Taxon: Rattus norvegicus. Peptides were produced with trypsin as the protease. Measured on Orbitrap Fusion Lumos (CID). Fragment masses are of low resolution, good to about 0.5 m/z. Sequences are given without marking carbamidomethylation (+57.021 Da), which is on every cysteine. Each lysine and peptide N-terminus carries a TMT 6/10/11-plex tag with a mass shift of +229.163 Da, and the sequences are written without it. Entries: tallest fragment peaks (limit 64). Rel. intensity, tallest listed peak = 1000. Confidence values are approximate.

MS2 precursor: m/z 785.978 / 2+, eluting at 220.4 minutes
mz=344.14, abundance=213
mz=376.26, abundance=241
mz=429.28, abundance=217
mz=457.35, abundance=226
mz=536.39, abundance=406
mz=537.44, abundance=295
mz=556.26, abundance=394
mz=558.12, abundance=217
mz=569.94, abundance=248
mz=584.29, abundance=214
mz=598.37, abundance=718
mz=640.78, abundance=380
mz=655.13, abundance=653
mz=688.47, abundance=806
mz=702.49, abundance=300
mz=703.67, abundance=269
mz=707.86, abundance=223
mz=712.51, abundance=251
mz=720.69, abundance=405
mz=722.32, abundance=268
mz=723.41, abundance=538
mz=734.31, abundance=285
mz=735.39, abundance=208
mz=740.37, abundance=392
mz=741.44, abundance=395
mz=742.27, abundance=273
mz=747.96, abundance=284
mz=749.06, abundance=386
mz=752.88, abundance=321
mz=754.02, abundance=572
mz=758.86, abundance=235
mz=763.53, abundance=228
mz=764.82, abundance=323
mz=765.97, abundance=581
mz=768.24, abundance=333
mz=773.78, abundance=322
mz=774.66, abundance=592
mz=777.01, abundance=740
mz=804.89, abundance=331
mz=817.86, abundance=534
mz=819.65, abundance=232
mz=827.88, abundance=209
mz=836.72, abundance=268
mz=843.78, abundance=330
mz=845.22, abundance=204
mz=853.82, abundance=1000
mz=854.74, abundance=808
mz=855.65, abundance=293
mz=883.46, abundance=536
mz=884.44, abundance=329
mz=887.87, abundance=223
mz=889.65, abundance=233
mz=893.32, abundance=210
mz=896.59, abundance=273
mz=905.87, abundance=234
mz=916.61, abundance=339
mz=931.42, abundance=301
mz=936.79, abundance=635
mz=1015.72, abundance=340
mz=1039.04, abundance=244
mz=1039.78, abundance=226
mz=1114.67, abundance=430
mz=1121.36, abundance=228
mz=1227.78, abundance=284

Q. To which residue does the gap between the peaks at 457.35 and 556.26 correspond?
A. Gap of 98.91 observed, consistent with residue mass 99.07 for valine (V).

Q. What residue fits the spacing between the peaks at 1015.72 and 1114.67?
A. It works out to 98.95, which fits valine (V) (residue mass 99.07).

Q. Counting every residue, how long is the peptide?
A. Length: 12 residues.

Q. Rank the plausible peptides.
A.
1) NIVVVEGVRIPF: near certain

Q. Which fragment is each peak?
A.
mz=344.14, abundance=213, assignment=b1
mz=376.26, abundance=241, assignment=y3
mz=429.28, abundance=217, assignment=a2
mz=457.35, abundance=226, assignment=b2
mz=536.39, abundance=406, assignment=n/a
mz=537.44, abundance=295, assignment=n/a
mz=556.26, abundance=394, assignment=b3
mz=558.12, abundance=217, assignment=y10++
mz=569.94, abundance=248, assignment=n/a
mz=584.29, abundance=214, assignment=n/a
mz=598.37, abundance=718, assignment=n/a
mz=640.78, abundance=380, assignment=n/a
mz=655.13, abundance=653, assignment=n/a
mz=688.47, abundance=806, assignment=y6
mz=702.49, abundance=300, assignment=n/a
mz=703.67, abundance=269, assignment=n/a
mz=707.86, abundance=223, assignment=n/a
mz=712.51, abundance=251, assignment=n/a
mz=720.69, abundance=405, assignment=n/a
mz=722.32, abundance=268, assignment=n/a
mz=723.41, abundance=538, assignment=n/a
mz=734.31, abundance=285, assignment=n/a
mz=735.39, abundance=208, assignment=n/a
mz=740.37, abundance=392, assignment=n/a
mz=741.44, abundance=395, assignment=n/a
mz=742.27, abundance=273, assignment=n/a
mz=747.96, abundance=284, assignment=n/a
mz=749.06, abundance=386, assignment=n/a
mz=752.88, abundance=321, assignment=n/a
mz=754.02, abundance=572, assignment=n/a
mz=758.86, abundance=235, assignment=n/a
mz=763.53, abundance=228, assignment=n/a
mz=764.82, abundance=323, assignment=n/a
mz=765.97, abundance=581, assignment=n/a
mz=768.24, abundance=333, assignment=n/a
mz=773.78, abundance=322, assignment=n/a
mz=774.66, abundance=592, assignment=n/a
mz=777.01, abundance=740, assignment=precursor-H2O++
mz=804.89, abundance=331, assignment=n/a
mz=817.86, abundance=534, assignment=n/a
mz=819.65, abundance=232, assignment=n/a
mz=827.88, abundance=209, assignment=n/a
mz=836.72, abundance=268, assignment=n/a
mz=843.78, abundance=330, assignment=n/a
mz=845.22, abundance=204, assignment=n/a
mz=853.82, abundance=1000, assignment=n/a
mz=854.74, abundance=808, assignment=n/a
mz=855.65, abundance=293, assignment=n/a
mz=883.46, abundance=536, assignment=b6
mz=884.44, abundance=329, assignment=b6 isotope
mz=887.87, abundance=223, assignment=n/a
mz=889.65, abundance=233, assignment=n/a
mz=893.32, abundance=210, assignment=n/a
mz=896.59, abundance=273, assignment=n/a
mz=905.87, abundance=234, assignment=n/a
mz=916.61, abundance=339, assignment=y8
mz=931.42, abundance=301, assignment=n/a
mz=936.79, abundance=635, assignment=n/a
mz=1015.72, abundance=340, assignment=y9
mz=1039.04, abundance=244, assignment=n/a
mz=1039.78, abundance=226, assignment=b8
mz=1114.67, abundance=430, assignment=y10
mz=1121.36, abundance=228, assignment=n/a
mz=1227.78, abundance=284, assignment=y11

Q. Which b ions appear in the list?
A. b1, b2, b3, b6 and b8.

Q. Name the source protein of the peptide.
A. Trifunctional enzyme subunit beta, mitochondrial (Hadhb, Q60587), residues 54 to 65.

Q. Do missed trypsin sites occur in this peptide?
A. 1 found, after R9.

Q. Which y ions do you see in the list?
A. y3, y6, y8, y9, y10 and y11.